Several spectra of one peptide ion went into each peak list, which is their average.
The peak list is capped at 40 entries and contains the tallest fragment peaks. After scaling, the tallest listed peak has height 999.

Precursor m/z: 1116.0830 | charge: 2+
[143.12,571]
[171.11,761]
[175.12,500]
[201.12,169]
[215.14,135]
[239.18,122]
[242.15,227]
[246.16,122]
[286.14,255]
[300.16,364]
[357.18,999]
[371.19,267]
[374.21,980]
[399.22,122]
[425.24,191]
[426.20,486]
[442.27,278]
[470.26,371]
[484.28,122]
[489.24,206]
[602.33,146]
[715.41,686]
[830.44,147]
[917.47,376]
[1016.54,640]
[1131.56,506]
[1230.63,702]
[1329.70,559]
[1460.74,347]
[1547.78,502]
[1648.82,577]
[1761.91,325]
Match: AVADILTSMVVDVSDLLDQAR
Match probability: 0.99
Close rivals: none
Modifications: none | Calculated mass: 2230.1515 Da | Source protein: Adenylosuccinate synthetase (purA, P0A7D4) | Residues: 193-213 | Organism: Escherichia coli
Marked peaks: 143.12: a(2), 171.11: b(2), 175.12: y(1), 215.14: internal-LT, 242.15: b(3), 246.16: y(2), 286.14: internal-VAD, 300.16: internal-ADI, 357.18: b(4), 374.21: y(3), 399.22: internal-VADI, 442.27: a(5), 470.26: b(5), 489.24: y(4), 602.33: y(5), 715.41: y(6), 830.44: y(7), 917.47: y(8), 1016.54: y(9), 1131.56: y(10), 1230.63: y(11), 1329.70: y(12), 1460.74: y(13), 1547.78: y(14), 1648.82: y(15), 1761.91: y(16)

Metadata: The biological source of the sample is Escherichia coli. The peptide ions were fragmented by HCD.